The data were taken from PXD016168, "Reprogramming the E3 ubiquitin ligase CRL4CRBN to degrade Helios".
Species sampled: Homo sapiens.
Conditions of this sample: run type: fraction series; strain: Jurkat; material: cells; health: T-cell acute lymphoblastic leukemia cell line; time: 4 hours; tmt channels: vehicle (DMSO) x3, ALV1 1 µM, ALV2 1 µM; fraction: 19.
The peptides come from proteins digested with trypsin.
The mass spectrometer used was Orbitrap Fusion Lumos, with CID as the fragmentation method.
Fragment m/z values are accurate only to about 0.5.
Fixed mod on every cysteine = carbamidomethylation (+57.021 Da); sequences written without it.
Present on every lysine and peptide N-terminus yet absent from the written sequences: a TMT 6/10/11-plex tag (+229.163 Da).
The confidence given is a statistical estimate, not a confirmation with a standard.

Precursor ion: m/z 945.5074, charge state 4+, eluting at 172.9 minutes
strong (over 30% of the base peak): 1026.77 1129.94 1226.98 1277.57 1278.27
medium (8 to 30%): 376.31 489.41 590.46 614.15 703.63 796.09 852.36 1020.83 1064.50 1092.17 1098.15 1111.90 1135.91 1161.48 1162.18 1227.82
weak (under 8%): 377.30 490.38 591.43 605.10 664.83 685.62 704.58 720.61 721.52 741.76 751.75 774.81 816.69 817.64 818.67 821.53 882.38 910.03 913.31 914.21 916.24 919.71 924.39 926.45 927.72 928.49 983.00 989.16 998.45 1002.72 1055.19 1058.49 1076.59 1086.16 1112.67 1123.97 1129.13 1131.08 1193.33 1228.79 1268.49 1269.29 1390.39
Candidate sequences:
1. DQATENTSPLNTPHTSANLVMTPQGQLLTLK: 0.99
Modified residues: only the fixed ones; Calculated monoisotopic mass: 3777.9977 Da; Mass error: +0.7 ppm; Source protein: MAX gene-associated protein (MGA, Q8IWI9); Protein positions: 2578-2608; Measured neutral mass: 3778.000 Da
Fragment assignments: y1+ 376.31, y1+ isotope 377.30, y2+ 489.41, y2+ isotope 490.38, y3+ 590.46, y3+ isotope 591.43, y9++ 614.15, y4-H2O+ 685.62, y4+ 703.63, y4+ isotope 704.58, y5+ 816.69, y6-NH3+ 927.72, b18++ 1055.19, b8+ 1076.59, b19++ or y8-H2O+ 1111.90, y8+ 1129.94, y8+ isotope 1131.08, b20++ 1161.48, y9+ or b21++ 1226.98, b22++ 1277.57